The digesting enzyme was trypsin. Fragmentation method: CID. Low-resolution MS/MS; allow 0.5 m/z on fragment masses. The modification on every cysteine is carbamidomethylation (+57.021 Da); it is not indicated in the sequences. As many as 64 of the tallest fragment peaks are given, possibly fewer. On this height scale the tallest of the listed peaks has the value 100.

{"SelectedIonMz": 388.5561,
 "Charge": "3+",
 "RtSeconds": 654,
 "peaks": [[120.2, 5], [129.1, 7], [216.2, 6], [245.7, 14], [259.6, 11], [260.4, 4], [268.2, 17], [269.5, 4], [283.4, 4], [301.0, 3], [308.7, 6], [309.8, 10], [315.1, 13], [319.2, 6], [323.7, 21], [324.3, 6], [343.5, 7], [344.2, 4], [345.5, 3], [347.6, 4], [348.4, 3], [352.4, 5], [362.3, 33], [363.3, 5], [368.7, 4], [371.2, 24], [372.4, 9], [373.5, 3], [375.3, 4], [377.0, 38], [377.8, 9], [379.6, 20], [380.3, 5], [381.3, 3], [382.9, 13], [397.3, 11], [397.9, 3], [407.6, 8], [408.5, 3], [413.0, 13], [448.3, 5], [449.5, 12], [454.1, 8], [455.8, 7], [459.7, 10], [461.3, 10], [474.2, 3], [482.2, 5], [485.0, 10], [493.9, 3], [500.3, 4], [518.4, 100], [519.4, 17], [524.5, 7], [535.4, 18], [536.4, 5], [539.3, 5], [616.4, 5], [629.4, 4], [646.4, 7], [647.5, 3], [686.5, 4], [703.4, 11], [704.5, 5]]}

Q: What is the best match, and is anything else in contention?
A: VRDFQGVSKK
Match confidence: 0.99

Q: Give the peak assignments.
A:
362.3  y3
461.3  y4
518.4  y5
397.3  y7²⁺
371.2  b3
703.4  b6
259.6  y5²⁺ or b4²⁺
323.7  b5²⁺ or y6²⁺
382.9  precursor-H2O³⁺
120.2  imm F
363.3  y3 13C
519.4  y5 13C
704.5  b6 13C

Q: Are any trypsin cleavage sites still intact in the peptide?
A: 2 skipped, after R2 and K9.

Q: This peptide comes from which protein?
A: Large ribosomal subunit protein uL5 (rplE, A6QJ80), residues 111 to 120.

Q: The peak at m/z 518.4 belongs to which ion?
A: mz=518.4; ion=y5; description=the last 5 residues (GVSKK), charge 1+